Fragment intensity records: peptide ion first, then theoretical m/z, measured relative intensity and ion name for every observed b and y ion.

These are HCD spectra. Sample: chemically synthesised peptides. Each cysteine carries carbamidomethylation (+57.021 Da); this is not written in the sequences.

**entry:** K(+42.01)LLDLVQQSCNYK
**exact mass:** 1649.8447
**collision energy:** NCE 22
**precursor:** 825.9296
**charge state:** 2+
# peak_mz;rel. int.;annotation
927.40;100;y7
1026.47;67;y8
1254.58;67;y10
284.20;64;b2
1367.66;64;y11
724.46;49;b6
671.28;44;y5
397.28;42;b3
512.31;42;b4
799.34;42;y6
625.39;35;b5
1139.55;30;y9
584.25;18;y4
852.52;18;b7
980.58;17;b8
310.18;11;y2
424.22;11;y3
147.11;10;y1
684.33;10;y11^2
1067.61;9;b9
1504.75;8;b12
1341.68;5;b11
1480.75;5;y12
1227.64;3;b10
740.88;2;y12^2
752.88;2;b12^2
//

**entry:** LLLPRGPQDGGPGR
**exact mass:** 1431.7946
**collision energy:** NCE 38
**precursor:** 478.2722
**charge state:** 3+
# peak_mz;rel. int.;annotation
547.28;100;y11^2
603.82;87;y12^2
443.24;78;y5
227.18;38;b2
660.36;30;y13^2
840.40;27;y9
175.12;10;y1
558.26;9;y6
783.37;8;y8
498.75;7;y10^2
329.19;5;y3
386.21;4;y4
165.10;2;y3^2
686.32;2;y7
232.14;1;y2
392.19;1;y8^2
//

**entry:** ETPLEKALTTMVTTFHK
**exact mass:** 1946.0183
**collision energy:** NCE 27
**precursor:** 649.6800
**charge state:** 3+
# peak_mz;rel. int.;annotation
858.97;100;y15^2
633.34;46;y5
732.40;43;y6
810.44;43;y14^2
231.10;18;b2
366.71;15;y6^2
863.44;15;y7
689.38;12;y12^2
147.11;9;y1
284.17;9;y2
432.23;9;y7^2
964.49;9;y8
317.17;8;y5^2
533.27;8;y9^2
532.29;7;y4
1065.54;7;y9
431.24;5;y3
482.75;4;y8^2
492.27;4;b9^2
1084.59;4;b10
//

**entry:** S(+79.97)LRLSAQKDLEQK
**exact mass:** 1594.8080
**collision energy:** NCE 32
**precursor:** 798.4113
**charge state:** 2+
# peak_mz;rel. int.;annotation
714.91;100;y12^2
517.30;51;y4
275.17;46;y2
632.33;21;y5
404.21;19;y3
147.11;13;y1
437.19;12;b3
1159.63;12;y10
658.37;11;y11^2
550.27;10;b4
1046.55;10;y9
540.27;9;b9^2
//

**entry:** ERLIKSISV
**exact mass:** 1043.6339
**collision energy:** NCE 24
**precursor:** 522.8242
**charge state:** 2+
# peak_mz;rel. int.;annotation
205.12;100;y2
420.77;80;b7^2
458.30;79;y8^2
640.41;70;b5
840.53;70;b7
464.28;62;b8^2
512.32;54;b4
727.45;31;b6
533.33;18;y5
364.23;12;b6^2
318.20;10;y3
405.23;10;y4
286.15;9;b2
399.24;9;b3
759.50;9;y7
118.09;4;y1
646.41;3;y6
//

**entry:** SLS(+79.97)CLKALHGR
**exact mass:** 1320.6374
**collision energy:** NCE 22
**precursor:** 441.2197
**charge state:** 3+
# peak_mz;rel. int.;annotation
561.27;100;y9^2
369.20;23;y3
201.12;21;b2
477.77;19;y8^2
277.16;11;y5^2
553.32;11;y5
185.10;10;y3^2
341.21;9;y6^2
232.14;6;y2
840.37;6;b7
397.75;5;y7^2
482.28;5;y4
617.81;3;y10^2
175.12;2;y1
241.65;2;y4^2
368.12;2;b3
385.17;2;b6^2
681.42;2;y6
//

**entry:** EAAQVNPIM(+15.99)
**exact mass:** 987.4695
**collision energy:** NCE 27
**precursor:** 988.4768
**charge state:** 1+
# peak_mz;rel. int.;annotation
376.19;100;y3
490.23;47;y4
499.25;14;b5
613.29;14;b6
400.18;13;b4
166.05;10;y1
279.14;7;y2
589.30;5;y5
823.43;4;b8
710.35;3;b7
788.40;3;y7
272.12;2;b3
717.36;2;y6
201.09;1;b2
//

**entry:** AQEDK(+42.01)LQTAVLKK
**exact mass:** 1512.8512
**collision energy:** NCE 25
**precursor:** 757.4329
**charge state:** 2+
# peak_mz;rel. int.;annotation
1314.76;100;y11
657.89;87;y11^2
200.10;75;b2
787.50;60;y7
1185.72;51;y10
388.29;45;y3
1070.69;45;y9
900.59;40;y8
659.45;36;y6
275.21;35;y2
147.11;30;y1
329.15;25;b3
558.40;16;y5
614.28;16;b5
1126.57;16;b10
535.85;15;y9^2
487.36;14;y4
727.36;14;b6
444.17;13;b4
721.91;12;y12^2
1239.66;10;b11
593.36;9;y10^2
//

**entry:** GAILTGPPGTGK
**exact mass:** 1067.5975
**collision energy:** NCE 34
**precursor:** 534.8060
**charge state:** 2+
# peak_mz;rel. int.;annotation
714.38;100;y8
613.33;84;y7
556.31;78;y6
242.15;70;b3
827.46;42;y9
459.26;20;y5
355.23;6;b4
305.18;5;y3
129.07;4;b2
204.13;4;y2
362.20;4;y4
456.28;4;b5
278.66;3;y6^2
147.11;2;y1
357.69;2;y8^2
940.55;2;y10
//

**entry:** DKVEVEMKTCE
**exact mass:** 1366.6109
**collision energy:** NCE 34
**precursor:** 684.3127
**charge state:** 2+
# peak_mz;rel. int.;annotation
244.13;100;b2
343.20;73;b3
537.23;51;y4
308.09;43;y2
668.27;37;y5
472.24;28;b4
797.32;28;y6
1025.43;28;y8
409.14;22;y3
896.39;21;y7
148.06;19;y1
1124.50;16;y9
571.31;12;b5
700.35;12;b6
626.80;9;y10^2
831.39;5;b7
610.79;2;b10^2
1060.53;2;b9
530.77;1;b9^2
//

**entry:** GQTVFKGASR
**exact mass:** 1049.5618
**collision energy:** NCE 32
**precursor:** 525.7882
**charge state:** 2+
# peak_mz;rel. int.;annotation
665.37;100;y6
865.49;64;y8
390.21;49;y4
186.09;47;b2
359.70;46;b7^2
518.30;44;y5
433.25;42;y8^2
764.44;41;y7
287.14;35;b3
175.12;17;y1
333.19;13;y3
382.72;13;y7^2
386.20;7;b4
497.28;5;y9^2
262.15;4;y2
259.66;2;y5^2
533.27;2;b5
718.39;2;b7
789.43;1;b8
//

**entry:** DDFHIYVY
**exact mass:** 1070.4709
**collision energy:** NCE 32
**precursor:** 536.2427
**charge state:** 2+
# peak_mz;rel. int.;annotation
182.08;100;y1
628.27;85;b5
515.19;78;b4
791.34;71;b6
890.40;14;b7
281.15;10;y2
231.06;2;b2
//

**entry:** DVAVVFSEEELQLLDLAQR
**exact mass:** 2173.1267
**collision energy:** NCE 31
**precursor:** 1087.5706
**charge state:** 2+
# peak_mz;rel. int.;annotation
286.14;100;b3
385.21;78;b4
602.33;51;y5
487.30;47;y4
215.10;32;b2
828.49;32;y7
715.41;31;y6
374.21;30;y3
956.55;28;y8
1543.80;24;y13
484.28;23;b5
1069.64;21;y9
1690.86;21;y14
1327.72;20;y11
1198.68;17;y10
303.18;16;y2
175.12;13;y1
1456.76;10;y12
631.34;8;b6
1789.93;8;y15
976.46;7;b9
1105.50;4;b10
718.38;3;b7
1218.59;2;b11
847.42;1;b8
//